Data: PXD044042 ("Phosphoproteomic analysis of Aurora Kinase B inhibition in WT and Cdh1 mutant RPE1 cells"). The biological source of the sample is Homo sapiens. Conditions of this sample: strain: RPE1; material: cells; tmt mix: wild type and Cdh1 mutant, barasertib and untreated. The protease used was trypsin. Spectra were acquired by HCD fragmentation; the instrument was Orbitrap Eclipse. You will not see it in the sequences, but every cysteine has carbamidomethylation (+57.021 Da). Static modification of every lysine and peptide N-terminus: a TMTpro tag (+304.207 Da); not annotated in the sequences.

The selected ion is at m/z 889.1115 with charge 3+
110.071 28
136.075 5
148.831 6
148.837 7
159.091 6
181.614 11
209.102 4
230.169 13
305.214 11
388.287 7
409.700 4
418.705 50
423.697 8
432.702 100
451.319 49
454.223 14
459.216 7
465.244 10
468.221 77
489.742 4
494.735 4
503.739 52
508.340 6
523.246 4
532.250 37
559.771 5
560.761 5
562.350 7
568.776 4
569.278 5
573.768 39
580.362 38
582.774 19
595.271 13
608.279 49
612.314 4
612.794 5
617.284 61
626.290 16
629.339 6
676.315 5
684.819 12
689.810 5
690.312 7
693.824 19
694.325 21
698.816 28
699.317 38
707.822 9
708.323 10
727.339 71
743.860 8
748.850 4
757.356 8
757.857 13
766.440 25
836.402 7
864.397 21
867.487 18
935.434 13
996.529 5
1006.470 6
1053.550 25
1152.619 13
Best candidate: CFDHAAGTSYVVGETWEK
Match confidence: 0.99
Other possibilities: none in contention
Explained intensity: 75%; Bond coverage: 17 of 17; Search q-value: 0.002; From protein: Fibronectin (FN1, P02751); Measured neutral mass: 2664.313 Da; Order not fixed by the main ion series: none
Marked peaks:
  451.32 y1
  580.36 y2
  766.44 y3
  867.49 y4
  996.53 y5
  1053.55 y6
  1152.62 y7
  465.24 b1
  612.31 b2
  727.34 b3
  864.40 b4
  432.70 b4 2+
  935.43 b5
  468.22 b5 2+
  1006.47 b6
  503.74 b6 2+
  532.25 b7 2+
  582.77 b8 2+
  626.29 b9 2+
  707.82 b10 2+
  757.36 b11 2+
  562.35 y2-H2O
  423.70 b4-H2O 2+
  459.22 b5-H2O 2+
  494.74 b6-H2O 2+
  523.25 b7-H2O 2+
  573.77 b8-H2O 2+
  617.28 b9-H2O 2+
  698.82 b10-H2O 2+
  836.40 a4
  209.10 internal-HA
  110.07 imm H
  136.08 imm Y
  159.09 imm W
  305.21 whole tag
  699.32 b10-H2O 2+ isotope
  708.32 b10 2+ isotope
  757.86 b11 2+ isotope